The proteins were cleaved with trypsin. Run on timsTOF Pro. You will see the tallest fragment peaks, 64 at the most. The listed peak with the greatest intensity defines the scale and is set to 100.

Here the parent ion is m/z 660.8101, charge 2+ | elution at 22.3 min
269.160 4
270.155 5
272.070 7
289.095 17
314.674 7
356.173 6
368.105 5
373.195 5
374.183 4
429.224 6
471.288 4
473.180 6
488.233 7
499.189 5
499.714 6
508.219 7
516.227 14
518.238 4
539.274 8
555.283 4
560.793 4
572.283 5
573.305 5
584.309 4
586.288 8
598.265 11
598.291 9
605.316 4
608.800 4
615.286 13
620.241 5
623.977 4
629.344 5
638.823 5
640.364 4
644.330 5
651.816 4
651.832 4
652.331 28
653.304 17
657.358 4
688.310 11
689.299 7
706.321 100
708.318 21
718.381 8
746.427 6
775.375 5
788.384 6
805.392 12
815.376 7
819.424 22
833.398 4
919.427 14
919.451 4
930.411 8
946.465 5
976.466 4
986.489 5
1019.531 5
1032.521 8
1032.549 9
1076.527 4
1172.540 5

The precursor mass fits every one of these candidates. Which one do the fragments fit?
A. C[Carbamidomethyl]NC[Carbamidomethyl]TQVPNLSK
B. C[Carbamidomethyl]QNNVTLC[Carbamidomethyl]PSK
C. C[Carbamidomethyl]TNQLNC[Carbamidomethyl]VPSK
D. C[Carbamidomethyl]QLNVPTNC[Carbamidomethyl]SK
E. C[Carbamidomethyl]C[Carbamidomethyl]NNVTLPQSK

Final answer: D, C[Carbamidomethyl]QLNVPTNC[Carbamidomethyl]SK. How many b and y ions match? 0 for A, 2 for B, 0 for C, 8 for D and 0 for E.

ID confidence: near certain
Fragment ions:
  272.070 b2-NH3+
  289.095 b2+
  374.183 a3+
  473.180 PTNC[Carbamidomethyl] internal
  488.233 a4+
  499.189 b4-NH3+
  508.219 y4+
  516.227 b4+
  572.283 y10-NH3++
  598.265 b5-NH3+
  615.286 b5+
  688.310 y6-H2O+
  689.299 y6-NH3+
  706.321 y6+
  805.392 y7+
  919.427 y8+
  1032.521 y9+